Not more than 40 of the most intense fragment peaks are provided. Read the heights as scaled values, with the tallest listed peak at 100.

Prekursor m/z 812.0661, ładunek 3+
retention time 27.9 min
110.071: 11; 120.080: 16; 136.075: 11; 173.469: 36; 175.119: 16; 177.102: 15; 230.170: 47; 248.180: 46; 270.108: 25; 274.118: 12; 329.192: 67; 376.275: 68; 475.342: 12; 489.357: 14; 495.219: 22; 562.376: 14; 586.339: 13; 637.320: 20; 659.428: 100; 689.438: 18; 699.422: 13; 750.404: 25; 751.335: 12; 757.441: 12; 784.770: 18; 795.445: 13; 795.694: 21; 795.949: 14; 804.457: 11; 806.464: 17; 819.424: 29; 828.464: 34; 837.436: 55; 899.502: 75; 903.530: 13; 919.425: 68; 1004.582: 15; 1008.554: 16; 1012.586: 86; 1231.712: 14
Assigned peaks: {"120.080": "Imm-F", "136.075": "Imm-Y", "175.119": "y1", "230.170": "whole tag", "270.108": "int. DPG", "329.192": "y3", "495.219": "int. PPQGD", "637.320": "b3", "750.404": "b4", "751.335": "y7", "819.424": "b5-H2O", "837.436": "b5", "919.425": "y9"}
First choice: (tmt)-EFMLSPPQGDALPAGSYDPGR
Est. probability: 0.90
Chemical formula: C105[13C]4H165N26[15N]O34S; Monoisotopic mass: 2433.1838 Da; Precursor mass error: -3.0 ppm; Matched intensity: 36%; Protein match: Aconitate hydratase, mitochondrial (CTHT_0048840, G0SB45)

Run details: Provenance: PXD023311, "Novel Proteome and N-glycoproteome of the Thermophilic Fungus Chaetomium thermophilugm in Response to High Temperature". The analysed material came from Thermochaetoides thermophila. Conditions of this sample: strain: CGMCC 3.17990; material: mycelium; medium: CCM medium; time: 3 days growth; temperature: 30, 50 and 55 °C mixed in one TMT set; fraction: 15. Protease for the digest: trypsin. The instrument was Q Exactive Plus, and the fragmentation method was HCD.